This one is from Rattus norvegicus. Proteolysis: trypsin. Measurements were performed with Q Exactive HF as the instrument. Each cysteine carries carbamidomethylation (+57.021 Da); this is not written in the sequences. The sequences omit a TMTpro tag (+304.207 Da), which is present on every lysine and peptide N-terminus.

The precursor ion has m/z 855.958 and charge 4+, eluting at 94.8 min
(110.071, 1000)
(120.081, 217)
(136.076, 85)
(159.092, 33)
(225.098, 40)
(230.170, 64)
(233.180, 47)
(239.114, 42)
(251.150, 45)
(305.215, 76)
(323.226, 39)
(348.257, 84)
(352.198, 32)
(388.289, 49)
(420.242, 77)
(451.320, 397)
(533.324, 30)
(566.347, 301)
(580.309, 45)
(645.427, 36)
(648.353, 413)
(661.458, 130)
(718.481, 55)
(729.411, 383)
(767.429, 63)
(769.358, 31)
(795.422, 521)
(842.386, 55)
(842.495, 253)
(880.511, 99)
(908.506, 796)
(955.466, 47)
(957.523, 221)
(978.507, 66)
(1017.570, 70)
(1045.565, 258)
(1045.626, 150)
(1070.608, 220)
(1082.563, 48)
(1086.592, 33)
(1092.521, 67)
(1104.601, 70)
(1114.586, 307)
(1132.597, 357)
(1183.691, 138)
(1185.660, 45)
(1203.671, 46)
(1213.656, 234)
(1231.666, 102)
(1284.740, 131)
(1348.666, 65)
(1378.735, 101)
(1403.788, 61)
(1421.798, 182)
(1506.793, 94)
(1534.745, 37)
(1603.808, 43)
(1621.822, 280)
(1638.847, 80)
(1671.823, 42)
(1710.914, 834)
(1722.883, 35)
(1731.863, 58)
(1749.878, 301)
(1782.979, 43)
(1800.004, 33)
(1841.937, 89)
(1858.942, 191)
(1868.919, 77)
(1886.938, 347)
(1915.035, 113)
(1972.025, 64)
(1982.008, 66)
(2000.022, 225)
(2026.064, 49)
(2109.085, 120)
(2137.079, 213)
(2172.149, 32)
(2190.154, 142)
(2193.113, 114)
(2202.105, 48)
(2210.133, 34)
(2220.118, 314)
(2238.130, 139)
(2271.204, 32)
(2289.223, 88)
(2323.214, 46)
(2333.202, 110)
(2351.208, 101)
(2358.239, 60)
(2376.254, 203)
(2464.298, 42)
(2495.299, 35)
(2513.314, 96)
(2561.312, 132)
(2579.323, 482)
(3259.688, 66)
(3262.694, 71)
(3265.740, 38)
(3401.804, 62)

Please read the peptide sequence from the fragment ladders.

Neutral precursor mass: 3419.803 Da, from m/z 855.958 at charge 4+.

Start at 19.018 (water plus a proton) and follow the y series from the C-terminus:
y1 451.320: +432.302 = K(+304.21)
y2 566.347: +115.027 = D
y3 729.411: +163.064 = Y
y4 842.495: +113.084 = L/I
y5 957.523: +115.028 = D
y6 1070.608: +113.085 = L/I
y7 1183.691: +113.083 = L/I
y8 1284.740: +101.049 = T
y9 1421.798: +137.058 = H
y? 1800.004: +378.206 = an unresolved gap
y? 1915.035: +115.031 = D
y? 2190.154: +275.119 = a gap that could be F + Q
y? 2289.223: +99.069 = V
y? 2376.254: +87.031 = S
y? 2513.314: +137.060 = H
End of the y ladder to MH+: 907.50 = an unresolved gap

The b series goes from the N-terminus, and its starting value is a proton (1.007):
b1 420.242: +419.235 = D with the terminal +304.21
b2 533.324: +113.082 = L/I
b3 648.353: +115.029 = D
b4 795.422: +147.069 = F
b5 908.506: +113.084 = L/I
b6 1045.565: +137.059 = H
b7 1132.597: +87.032 = S
b8 1231.666: +99.069 = V
b9 1378.735: +147.069 = F
b10 1506.793: +128.058 = Q
b11 1621.822: +115.029 = D
b12 1749.878: +128.056 = Q
b13 1886.938: +137.060 = H
b14 2000.022: +113.084 = L/I
b15 2137.079: +137.057 = H
b16 2238.130: +101.051 = T
b17 2351.208: +113.078 = L/I
b18 2464.298: +113.090 = L/I
b19 2579.323: +115.025 = D

The match is the peptide DLDFLHSVFQDQHLHTLLDLYDK. Its calculated mass is 3419.801 Da. These steps cannot tell L from I.

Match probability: 99%
Assignments:
110.071	immonium H
120.081	immonium F
136.076	immonium Y
225.098	internal-HS
239.114	internal-HT
251.150	internal-LH
305.215	cleaved tag
352.198	internal-LHT
420.242	b1
451.320	y1
533.324	b2
566.347	y2
648.353	b3
729.411	y3
767.429	a4
795.422	b4
842.495	y4
880.511	a5
908.506	b5
957.523	y5
1017.570	a6
1045.565	b6
1070.608	y6
1104.601	a7
1114.586	b7-H2O
1132.597	b7
1183.691	y7
1203.671	a8
1213.656	b8-H2O
1231.666	b8
1284.740	y8
1378.735	b9
1403.788	y9-H2O
1421.798	y9
1506.793	b10
1603.808	b11-H2O
1621.822	b11
1710.914	p^2
1731.863	b12-H2O
1749.878	b12
1782.979	y12-NH3
1800.004	y12
1858.942	a13
1868.919	b13-H2O
1886.938	b13
1915.035	y13
1972.025	a14
1982.008	b14-H2O
2000.022	b14
2026.064	y14-NH3
2109.085	a15
2137.079	b15
2172.149	y15-H2O
2190.154	y15
2210.133	a16
2220.118	b16-H2O
2238.130	b16
2271.204	y16-H2O
2289.223	y16
2323.214	a17
2333.202	b17-H2O
2351.208	b17
2358.239	y17-H2O
2376.254	y17
2464.298	b18
2495.299	y18-H2O
2513.314	y18
2561.312	b19-H2O
2579.323	b19